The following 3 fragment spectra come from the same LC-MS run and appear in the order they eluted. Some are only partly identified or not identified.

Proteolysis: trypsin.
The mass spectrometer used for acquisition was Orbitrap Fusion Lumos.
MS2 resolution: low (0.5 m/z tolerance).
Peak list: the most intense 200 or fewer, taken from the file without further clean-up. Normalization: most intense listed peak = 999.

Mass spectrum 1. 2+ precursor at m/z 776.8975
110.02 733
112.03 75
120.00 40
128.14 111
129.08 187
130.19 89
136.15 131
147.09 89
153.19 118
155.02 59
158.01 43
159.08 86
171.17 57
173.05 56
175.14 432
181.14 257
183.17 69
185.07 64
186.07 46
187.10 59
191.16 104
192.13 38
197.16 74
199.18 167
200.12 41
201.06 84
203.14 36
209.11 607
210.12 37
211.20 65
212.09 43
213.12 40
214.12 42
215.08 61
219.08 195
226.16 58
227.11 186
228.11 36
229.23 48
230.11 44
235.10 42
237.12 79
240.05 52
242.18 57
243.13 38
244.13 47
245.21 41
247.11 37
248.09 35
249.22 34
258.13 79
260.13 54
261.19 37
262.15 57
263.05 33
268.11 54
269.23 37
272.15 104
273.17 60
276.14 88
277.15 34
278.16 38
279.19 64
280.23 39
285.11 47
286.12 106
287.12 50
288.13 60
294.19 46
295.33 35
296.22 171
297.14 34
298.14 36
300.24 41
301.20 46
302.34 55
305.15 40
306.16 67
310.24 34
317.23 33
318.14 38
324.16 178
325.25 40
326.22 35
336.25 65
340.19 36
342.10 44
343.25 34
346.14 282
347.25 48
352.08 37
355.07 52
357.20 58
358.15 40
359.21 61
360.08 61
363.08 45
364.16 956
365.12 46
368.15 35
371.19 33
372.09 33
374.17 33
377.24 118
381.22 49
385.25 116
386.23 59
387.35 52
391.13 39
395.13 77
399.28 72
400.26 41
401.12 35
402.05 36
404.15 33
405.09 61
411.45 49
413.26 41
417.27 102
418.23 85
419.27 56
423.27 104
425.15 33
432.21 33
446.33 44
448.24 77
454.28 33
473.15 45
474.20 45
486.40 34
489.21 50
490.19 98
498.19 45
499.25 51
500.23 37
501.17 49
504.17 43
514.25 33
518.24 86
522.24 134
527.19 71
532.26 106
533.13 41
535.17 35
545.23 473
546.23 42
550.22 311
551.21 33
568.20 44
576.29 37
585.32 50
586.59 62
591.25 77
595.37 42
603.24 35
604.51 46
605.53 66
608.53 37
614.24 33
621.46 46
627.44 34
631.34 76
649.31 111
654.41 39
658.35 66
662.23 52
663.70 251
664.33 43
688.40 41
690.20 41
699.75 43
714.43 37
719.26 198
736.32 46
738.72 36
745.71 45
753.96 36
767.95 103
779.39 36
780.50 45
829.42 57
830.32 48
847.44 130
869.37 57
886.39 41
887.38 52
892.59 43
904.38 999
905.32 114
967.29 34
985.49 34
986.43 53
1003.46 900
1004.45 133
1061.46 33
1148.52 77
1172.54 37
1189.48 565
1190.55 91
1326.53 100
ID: HPEQRGKDVETTR - 0.60
Matched peaks: 175.14 = y_1, 235.10 = b_2, 276.14 = y_2, 336.25 = a_3, 346.14 = b_3-H2O, 364.16 = b_3, 365.12 = b_3 M+1, 377.24 = y_3, 417.27 = b_7++, 631.34 = b_5-NH3, 767.95 = parent-H2O++, 1189.48 = y_10, 1190.55 = y_10 M+1

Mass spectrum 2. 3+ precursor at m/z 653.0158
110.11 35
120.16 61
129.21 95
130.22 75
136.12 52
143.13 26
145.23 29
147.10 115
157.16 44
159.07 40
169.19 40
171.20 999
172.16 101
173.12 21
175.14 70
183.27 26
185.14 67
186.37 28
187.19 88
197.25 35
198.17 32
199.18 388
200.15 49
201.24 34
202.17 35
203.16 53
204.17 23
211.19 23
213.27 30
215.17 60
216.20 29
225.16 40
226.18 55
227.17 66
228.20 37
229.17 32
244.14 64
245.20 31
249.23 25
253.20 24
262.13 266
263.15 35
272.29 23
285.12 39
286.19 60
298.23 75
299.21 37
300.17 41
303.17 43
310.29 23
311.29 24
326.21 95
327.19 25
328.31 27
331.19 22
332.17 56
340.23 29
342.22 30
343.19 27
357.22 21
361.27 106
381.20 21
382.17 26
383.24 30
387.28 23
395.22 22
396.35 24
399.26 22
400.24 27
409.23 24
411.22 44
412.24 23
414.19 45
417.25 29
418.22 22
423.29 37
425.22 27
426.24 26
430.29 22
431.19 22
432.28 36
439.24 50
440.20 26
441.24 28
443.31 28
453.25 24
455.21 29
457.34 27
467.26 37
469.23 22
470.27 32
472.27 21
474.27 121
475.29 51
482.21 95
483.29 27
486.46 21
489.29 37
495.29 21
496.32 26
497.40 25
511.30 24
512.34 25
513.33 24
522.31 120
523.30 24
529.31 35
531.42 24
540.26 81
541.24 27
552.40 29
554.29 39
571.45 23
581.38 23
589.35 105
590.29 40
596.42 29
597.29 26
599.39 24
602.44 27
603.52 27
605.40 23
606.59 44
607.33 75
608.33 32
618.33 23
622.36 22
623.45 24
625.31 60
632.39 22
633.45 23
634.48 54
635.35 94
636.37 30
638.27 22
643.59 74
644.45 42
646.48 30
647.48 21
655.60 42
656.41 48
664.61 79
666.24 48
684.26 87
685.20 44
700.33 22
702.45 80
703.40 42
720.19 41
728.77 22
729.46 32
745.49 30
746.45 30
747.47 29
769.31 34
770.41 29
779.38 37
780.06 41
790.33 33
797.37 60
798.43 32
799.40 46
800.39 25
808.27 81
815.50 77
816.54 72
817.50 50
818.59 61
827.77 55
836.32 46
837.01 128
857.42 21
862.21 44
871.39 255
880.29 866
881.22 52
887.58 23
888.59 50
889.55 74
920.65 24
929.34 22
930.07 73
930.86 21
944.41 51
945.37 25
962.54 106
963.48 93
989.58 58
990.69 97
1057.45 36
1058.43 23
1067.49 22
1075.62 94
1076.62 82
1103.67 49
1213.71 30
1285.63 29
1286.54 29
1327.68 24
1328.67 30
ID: VVSGGTENHLFLLDLVDK as its M+1 isotope - 0.90
Calculated monoisotopic mass: 1955.0364 Da | Order not fixed by the main ion series: T6-H9
Matched peaks: 110.11 = immonium H, 120.16 = immonium F, 147.10 = y_1, 171.20 = a_2, 199.18 = b_2, 262.13 = y_2, 286.19 = b_3, 361.27 = y_3, 400.24 = b_5, 474.27 = y_4, 475.29 = y_4 M+1, 589.35 = y_5, 590.29 = y_5 M+1, 684.26 = b_13++, 702.45 = y_6, 703.40 = y_6 M+1, 815.50 = y_7, 962.54 = y_8, 1075.62 = y_9

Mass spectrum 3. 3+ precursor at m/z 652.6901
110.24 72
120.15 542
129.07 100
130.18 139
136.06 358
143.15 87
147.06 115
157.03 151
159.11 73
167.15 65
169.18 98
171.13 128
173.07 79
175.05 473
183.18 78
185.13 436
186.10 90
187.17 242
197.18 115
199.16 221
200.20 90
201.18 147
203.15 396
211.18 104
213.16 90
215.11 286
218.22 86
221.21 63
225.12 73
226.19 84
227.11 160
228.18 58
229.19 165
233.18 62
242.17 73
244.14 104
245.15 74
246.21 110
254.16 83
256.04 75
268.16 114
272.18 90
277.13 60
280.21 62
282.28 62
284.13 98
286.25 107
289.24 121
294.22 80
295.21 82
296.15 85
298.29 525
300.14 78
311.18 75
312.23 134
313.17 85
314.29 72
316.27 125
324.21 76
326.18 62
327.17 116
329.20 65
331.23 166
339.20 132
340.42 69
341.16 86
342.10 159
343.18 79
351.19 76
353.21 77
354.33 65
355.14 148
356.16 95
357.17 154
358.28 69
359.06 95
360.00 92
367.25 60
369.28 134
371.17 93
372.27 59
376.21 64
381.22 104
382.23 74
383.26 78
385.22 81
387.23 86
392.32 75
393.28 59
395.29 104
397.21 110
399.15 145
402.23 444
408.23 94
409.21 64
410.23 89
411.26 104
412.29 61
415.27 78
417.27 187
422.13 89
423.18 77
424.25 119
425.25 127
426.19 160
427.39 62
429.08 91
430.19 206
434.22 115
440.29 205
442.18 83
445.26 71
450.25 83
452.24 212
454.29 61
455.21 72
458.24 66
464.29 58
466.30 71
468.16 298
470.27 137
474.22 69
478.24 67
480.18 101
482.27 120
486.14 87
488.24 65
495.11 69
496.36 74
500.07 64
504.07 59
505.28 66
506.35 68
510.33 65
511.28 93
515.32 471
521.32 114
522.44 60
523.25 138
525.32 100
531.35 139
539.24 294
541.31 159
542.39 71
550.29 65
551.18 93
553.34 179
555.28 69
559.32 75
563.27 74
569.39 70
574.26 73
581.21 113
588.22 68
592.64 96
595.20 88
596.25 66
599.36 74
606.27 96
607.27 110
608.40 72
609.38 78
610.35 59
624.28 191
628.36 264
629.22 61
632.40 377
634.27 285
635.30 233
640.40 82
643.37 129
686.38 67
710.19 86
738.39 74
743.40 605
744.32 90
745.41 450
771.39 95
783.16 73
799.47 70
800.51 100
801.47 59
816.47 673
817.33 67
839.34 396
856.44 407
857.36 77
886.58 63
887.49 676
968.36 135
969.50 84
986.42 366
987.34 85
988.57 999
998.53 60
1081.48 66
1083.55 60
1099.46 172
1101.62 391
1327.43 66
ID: TLAALWVRGENIDWRR - 0.90; else TPPVGEEEFLLDLLINR as its M+1 isotope - 0.05
Calculated monoisotopic mass: 1955.0490 Da | Order not fixed by the main ion series: T1-L2, W6-R8, E10-N11, D13-W14
Matched peaks for the first candidate: 159.11 = immonium W, 175.05 = y_1, 187.17 = a_2, 197.18 = b_2-H2O, 215.11 = b_2, 268.16 = b_3-H2O, 286.25 = b_3, 331.23 = y_2, 339.20 = b_4-H2O, 357.17 = b_4, 470.27 = b_5, 523.25 = y_8++, 606.27 = b_11++, 632.40 = y_4, 745.41 = y_5, 800.51 = y_12++, 988.57 = y_7